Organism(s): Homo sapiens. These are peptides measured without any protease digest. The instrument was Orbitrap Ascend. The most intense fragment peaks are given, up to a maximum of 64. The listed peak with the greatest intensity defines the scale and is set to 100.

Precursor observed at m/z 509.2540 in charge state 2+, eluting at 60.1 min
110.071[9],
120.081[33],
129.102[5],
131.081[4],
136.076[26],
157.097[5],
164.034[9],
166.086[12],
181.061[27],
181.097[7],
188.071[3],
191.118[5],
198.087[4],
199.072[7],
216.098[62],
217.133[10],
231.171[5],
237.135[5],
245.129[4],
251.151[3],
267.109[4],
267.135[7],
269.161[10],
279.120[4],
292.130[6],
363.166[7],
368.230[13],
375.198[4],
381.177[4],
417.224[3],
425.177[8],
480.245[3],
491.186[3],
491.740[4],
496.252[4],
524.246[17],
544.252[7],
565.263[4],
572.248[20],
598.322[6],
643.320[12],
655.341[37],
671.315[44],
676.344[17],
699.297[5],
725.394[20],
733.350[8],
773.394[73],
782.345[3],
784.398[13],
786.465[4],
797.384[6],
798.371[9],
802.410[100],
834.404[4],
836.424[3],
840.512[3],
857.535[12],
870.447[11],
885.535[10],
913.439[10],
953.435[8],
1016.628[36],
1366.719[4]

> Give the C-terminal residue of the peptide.
L/I, that is, leucine or isoleucine.

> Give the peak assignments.
231.171	y2
368.230	y3
598.322	y5
655.341	y6
802.410	y7
216.098	b2
363.166	b3
784.398	y7-H2O
913.439	y8-NH3
198.087	b2-H2O
199.072	b2-NH3
425.177	internal GTEH
110.071	H immonium
120.081	F immonium

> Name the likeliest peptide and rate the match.
SQFGTEHVL
Match confidence: confident
Other possibilities: nothing close

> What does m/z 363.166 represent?
m/z 363.166 = b3; the first 3 residues (SQF), charge 1+.

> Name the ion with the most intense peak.
The peak at m/z 802.410 comes from y7, that is, the last 7 residues (FGTEHVL), charge 1+.